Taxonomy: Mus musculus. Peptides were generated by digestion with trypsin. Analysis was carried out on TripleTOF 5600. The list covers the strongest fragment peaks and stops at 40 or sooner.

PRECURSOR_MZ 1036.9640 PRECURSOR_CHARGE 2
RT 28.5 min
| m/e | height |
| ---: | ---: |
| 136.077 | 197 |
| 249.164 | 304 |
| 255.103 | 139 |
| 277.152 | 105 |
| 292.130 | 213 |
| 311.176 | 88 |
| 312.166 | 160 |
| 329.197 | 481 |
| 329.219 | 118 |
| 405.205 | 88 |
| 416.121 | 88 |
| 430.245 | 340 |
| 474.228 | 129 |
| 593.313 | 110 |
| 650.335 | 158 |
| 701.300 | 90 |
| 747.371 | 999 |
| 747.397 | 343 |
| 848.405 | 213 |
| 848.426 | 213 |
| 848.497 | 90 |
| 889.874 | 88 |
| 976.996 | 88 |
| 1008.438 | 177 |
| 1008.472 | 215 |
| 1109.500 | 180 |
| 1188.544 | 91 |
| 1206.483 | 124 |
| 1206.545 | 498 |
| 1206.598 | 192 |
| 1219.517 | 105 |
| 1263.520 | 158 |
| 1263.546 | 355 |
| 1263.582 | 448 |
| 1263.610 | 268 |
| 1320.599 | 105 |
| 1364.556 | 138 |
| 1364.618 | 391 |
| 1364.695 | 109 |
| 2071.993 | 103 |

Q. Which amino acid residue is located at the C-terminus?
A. Arginine, i.e. R.

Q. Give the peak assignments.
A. y3 +PGR (329.197), y4 +T (430.245), y5 +Y (593.313), y6 +G (650.335), y7 +P (747.371), y8 +T (848.426), y9 +C(+57.02) (1008.472), y10 +T (1109.500), y11 +P (1206.545), y12 +G (1263.582), y13 +T (1364.618), b2 +LY (277.152), b3 +Q (405.205), y3-NH3 (312.166), y11-H2O (1188.544), y17-H2O++ (889.874), b4-H2O (474.228), a2 (249.164), internal-YQ (292.130), immonium Y (136.077)

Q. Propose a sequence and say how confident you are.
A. LYQSGC(+57.02)TGPTC(+57.02)TPGYTPGR - 0.99

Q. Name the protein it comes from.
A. Heat shock 70 kDa protein 1-like (Hspa1l, P16627), residues 612 to 630 (other genes whose proteins hold it: 3).

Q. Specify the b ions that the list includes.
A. b2 and b3.

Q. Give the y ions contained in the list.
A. y3, y4, y5, y6, y7, y8, y9, y10, y11, y12 and y13.